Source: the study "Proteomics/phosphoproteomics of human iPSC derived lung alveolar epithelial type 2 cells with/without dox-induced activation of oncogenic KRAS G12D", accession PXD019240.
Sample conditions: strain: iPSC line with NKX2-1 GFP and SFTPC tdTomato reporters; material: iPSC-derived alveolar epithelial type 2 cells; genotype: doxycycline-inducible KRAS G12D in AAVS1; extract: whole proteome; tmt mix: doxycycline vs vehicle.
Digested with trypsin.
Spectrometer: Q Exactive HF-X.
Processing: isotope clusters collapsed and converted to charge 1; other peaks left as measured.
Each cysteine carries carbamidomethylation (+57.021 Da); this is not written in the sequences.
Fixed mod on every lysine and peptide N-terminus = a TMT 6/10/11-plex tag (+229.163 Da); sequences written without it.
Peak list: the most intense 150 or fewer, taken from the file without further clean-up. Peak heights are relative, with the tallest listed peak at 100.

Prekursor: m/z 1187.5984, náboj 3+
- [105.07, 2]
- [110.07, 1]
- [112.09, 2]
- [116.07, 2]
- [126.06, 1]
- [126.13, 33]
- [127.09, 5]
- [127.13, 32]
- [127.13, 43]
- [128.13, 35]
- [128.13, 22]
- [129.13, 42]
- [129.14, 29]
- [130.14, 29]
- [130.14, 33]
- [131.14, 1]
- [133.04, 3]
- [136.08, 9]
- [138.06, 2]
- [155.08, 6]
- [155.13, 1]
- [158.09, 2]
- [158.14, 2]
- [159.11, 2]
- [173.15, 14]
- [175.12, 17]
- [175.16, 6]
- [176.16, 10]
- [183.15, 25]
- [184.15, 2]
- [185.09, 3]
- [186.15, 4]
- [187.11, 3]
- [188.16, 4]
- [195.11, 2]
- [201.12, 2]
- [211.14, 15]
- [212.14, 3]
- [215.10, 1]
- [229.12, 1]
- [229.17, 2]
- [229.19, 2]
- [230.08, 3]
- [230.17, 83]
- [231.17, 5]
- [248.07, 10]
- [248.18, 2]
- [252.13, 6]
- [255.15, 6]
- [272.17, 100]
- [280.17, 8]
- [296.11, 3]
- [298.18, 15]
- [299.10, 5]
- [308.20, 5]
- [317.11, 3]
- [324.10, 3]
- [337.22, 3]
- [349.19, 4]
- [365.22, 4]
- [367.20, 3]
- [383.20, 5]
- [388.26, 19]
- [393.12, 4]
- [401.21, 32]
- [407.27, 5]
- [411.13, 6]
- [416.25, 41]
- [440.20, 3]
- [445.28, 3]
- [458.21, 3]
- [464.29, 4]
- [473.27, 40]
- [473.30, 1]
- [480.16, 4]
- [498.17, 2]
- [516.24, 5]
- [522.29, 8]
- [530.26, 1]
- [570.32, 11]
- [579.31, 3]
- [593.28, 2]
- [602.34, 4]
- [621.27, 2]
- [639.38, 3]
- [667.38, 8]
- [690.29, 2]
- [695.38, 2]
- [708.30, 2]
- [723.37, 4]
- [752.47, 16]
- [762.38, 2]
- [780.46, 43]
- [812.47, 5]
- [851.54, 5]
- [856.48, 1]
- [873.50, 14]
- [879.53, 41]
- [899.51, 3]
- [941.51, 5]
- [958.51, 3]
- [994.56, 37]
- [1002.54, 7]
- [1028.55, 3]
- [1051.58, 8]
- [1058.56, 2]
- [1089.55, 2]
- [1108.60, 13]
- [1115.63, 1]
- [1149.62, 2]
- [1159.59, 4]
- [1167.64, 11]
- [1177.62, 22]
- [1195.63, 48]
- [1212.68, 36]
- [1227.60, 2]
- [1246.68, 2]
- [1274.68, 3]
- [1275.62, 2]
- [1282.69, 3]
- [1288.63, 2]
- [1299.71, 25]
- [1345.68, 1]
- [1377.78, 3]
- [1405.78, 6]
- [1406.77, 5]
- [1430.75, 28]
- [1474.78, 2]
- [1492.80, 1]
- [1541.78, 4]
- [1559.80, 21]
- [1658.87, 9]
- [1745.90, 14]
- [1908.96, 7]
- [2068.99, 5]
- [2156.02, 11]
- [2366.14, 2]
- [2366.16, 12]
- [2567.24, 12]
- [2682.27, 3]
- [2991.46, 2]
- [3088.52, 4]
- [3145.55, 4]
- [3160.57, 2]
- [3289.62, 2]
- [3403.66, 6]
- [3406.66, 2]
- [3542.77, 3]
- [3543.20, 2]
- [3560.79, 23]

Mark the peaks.
imm(R-NH3) 112.09, tag reporter 126.13, int. GP-CO 127.09, tag reporter 127.13, tag reporter 127.13, tag reporter 128.13, tag reporter 128.13, tag reporter 129.13, tag reporter 129.14, tag reporter 130.14, tag reporter 130.14, tag reporter 131.14, imm(C(cam)) 133.04, imm(Y) 136.08, int. GP 155.08, y1-NH3 158.09, int. SV-CO 159.11, y1 175.12, int. PL-CO 183.15, int. PL-CO 13C 184.15, int. SP 185.09, int. SV 187.11, int. PP 195.11, int. IS 201.12, int. PL 211.14, int. VD 215.10, int. VE 229.12, int. DGG 230.08, intact tag 230.17, intact tag 13C 231.17, int. SC 248.07, int. GPP 252.13, y2-NH3 255.15, y2 272.17, int. SPI-H2O 280.17, int. CY-CO 296.11, int. SPI 298.18, int. PPL 308.20, int. DGGS 317.11, int. CY 324.10, int. GPPL 365.22, y3-H2O 383.20, a1 388.26, int. SCY-H2O 393.12, y3 401.21, int. PPLV 407.27, int. SCY 411.13, b1 416.25, a2 445.28, int. PISC 458.21, b2 473.27, int. KD 473.30, int. SCYS 498.17, y4 516.24, int. PPLVD 522.29, b3 570.32, int. PPLVDG 579.31, int. EKD 602.34, int. PISCY 621.27, a4 639.38, b4 667.38, int. PISCYS 708.30, a5 752.47, b5 780.46, int. PIEKD 812.47, a6 851.54, y5-NH3 856.48, y5 873.50, b6 879.53, int. PIEKDE 941.51, b7 994.56, y6 1002.54, b8 1051.58, b9 1108.60, y7 1115.63, a10 1167.64, b10-H2O 1177.62, b10 1195.63, y8 1212.68, b11-H2O 1274.68, y21-NH3(2+) 1275.62, y9-NH3 1282.69, y9 1299.71, a12 1377.78, b12 1405.78, b12 13C 1406.77, y10 1430.75, b13-H2O 1474.78, b13 1492.80, y11-H2O 1541.78, y11 1559.80, y12 1658.87, y13 1745.90, y14 1908.96, y15 2068.99, y16 2156.02, y18 2366.16, y21 2567.24, y22 2682.27, y25 2991.46, y26 3088.52, y27 3145.55, b25 3160.57, b26 3289.62, precursor 3560.79

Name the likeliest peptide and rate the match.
{"WGPPLVDGGSPISCYSVEMSPIEKDEPR": "99%"}